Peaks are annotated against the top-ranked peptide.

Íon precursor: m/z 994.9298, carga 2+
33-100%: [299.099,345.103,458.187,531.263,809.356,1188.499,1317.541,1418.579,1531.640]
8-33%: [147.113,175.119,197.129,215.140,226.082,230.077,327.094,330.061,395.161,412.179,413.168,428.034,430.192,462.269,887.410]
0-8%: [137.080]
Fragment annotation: {"175.119": "y1", "531.263": "y5", "809.356": "y7", "1188.499": "y10", "1317.541": "y11", "1418.579": "y12", "230.077": "b3", "345.103": "b4", "458.187": "b5", "327.094": "b4-H2O", "430.192": "a5", "197.129": "int. LT-H2O", "215.140": "int. LT"}
Best hit: N(deam)GGDILTESYEYDANGNR, probability 95%
Mods: deamidation on N1
Calculated monoisotopic mass: 1987.8395 Da
Backbone bonds with an ion: 9 of 17
Species: Bacillus subtilis
Measured neutral mass: 1987.845 Da

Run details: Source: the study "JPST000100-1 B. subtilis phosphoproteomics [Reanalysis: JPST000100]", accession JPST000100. Organism: Bacillus subtilis. Experimental condition: extract: phosphopeptide enrichment. The digesting enzyme was trypsin. Instrument for these spectra: TripleTOF 5600.